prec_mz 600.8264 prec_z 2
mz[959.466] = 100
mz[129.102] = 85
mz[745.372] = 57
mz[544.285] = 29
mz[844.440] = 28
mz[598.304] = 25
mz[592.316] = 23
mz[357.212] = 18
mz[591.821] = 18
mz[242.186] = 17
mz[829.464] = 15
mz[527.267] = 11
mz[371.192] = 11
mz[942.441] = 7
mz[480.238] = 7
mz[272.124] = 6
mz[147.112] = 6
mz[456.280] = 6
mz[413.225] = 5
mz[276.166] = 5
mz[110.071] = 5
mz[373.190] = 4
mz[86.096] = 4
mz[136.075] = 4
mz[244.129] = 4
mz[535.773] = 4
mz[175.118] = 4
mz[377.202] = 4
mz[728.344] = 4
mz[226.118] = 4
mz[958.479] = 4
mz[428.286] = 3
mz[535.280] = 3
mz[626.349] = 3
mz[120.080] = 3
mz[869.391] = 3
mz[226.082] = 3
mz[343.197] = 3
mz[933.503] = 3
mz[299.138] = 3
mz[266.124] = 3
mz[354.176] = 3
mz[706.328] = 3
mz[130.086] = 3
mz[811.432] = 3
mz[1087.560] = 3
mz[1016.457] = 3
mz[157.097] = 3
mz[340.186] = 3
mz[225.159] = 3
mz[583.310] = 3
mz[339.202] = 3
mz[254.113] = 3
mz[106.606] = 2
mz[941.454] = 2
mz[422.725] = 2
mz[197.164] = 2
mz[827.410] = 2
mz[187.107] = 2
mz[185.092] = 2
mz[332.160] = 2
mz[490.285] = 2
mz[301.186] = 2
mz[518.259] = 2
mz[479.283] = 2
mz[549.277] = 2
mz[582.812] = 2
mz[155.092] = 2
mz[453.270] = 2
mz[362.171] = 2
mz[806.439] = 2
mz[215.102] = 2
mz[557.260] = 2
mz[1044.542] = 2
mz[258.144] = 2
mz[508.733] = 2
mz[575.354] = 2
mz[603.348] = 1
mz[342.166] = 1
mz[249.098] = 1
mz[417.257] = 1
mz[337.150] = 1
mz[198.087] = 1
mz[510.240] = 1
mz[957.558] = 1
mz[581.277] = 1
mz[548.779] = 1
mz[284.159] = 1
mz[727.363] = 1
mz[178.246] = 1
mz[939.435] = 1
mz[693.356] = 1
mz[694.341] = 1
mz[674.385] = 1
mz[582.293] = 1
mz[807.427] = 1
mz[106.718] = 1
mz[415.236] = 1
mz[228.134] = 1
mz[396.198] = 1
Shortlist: {"LKDVFANHTR": 0.99}
Modified residues: none
Formula: C53H85N17O15
Calculated monoisotopic mass: 1199.6411 Da
Error: -2.4 ppm
Share of listed intensity explained: 65%
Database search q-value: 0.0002
Order not shown by the fragments: none
Labelled peaks: 86.10 is imm L/I, 110.07 is imm H, 120.08 is imm F, 175.12 is y1, 187.11 is int(DV-CO), 215.10 is int(DV), 225.16 is b2-NH3, 242.19 is b2, 244.13 is int(KD), 276.17 is y2, 339.20 is b3-H2O, 340.19 is b3-NH3, 343.20 is int(KDV), 357.21 is b3, 362.17 is int(DVF), 373.19 is y6 2+, 396.20 is y3-NH3, 413.23 is y3, 422.73 is y7 2+, 428.29 is a4, 456.28 is b4, 480.24 is y8 2+, 510.24 is y4-NH3, 527.27 is y4, 535.28 is y9-H2O 2+, 535.77 is y9-NH3 2+, 544.29 is y9 2+, 575.35 is a5, 581.28 is y5-NH3, 591.82 is p-H2O 2+, 592.32 is p-NH3 2+, 598.30 is y5, 603.35 is b5, 674.39 is b6, 727.36 is y6-H2O, 728.34 is y6-NH3, 745.37 is y6, 827.41 is y7-NH3, 844.44 is y7, 941.45 is y8-H2O, 942.44 is y8-NH3, 959.47 is y8, 1087.56 is y9

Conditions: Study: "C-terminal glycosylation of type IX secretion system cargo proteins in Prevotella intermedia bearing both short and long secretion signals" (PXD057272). The specimen is from Prevotella intermedia ATCC 25611 = DSM 20706. Experimental condition: strain: ATCC 25611; medium: brain-heart infusion and tryptic soy broth with hemin, vitamin K and cysteine; time: 24 h growth. Proteolytic enzyme: trypsin. For these measurements the instrument was Orbitrap Fusion Lumos and fragmentation was done by HCD.